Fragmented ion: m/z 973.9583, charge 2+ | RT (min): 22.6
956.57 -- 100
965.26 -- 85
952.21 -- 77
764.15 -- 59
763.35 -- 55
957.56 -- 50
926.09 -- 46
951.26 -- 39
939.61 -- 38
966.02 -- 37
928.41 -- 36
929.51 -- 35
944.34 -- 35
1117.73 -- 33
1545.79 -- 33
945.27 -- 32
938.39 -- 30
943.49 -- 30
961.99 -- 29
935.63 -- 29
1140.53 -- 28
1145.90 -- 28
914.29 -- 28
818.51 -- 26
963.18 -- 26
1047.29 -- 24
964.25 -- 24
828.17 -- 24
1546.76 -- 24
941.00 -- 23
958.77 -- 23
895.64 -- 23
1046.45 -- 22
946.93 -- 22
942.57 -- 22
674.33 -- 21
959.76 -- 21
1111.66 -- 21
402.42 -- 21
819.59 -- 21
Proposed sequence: YEELRVTAGNHC(+57.02)DNLR (0.90)
Mods: carbamidomethylation on C12
Elemental formula: C80H127N27O28S
Monoisotopic mass: 1945.9065 Da
Precursor error: -2.3 ppm
Neutral mass: 1945.902 Da
Residues the ladder does not order: Y1-E2, L4-G9, N10-D13, N14-R16
What each peak is:
* 965.26 = prec-H2O²⁺
* 763.35 = y13²⁺
* 928.41 = y7
* 1545.79 = b13
* 1140.53 = y10-NH3
* 828.17 = y14²⁺
* 1546.76 = b13 isotope
* 674.33 = b5-NH3
* 402.42 = y3

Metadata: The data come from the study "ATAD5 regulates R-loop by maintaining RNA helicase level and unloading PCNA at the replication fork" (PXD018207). Biological source: Homo sapiens. Sample conditions: strain: HEK293T; material: nuclear extract; extract: Strep-Tactin pull-down. The protease used was trypsin. The instrument was Orbitrap Fusion Lumos, and the fragmentation method was CID. Fragment masses are of low resolution, good to about 0.5 m/z.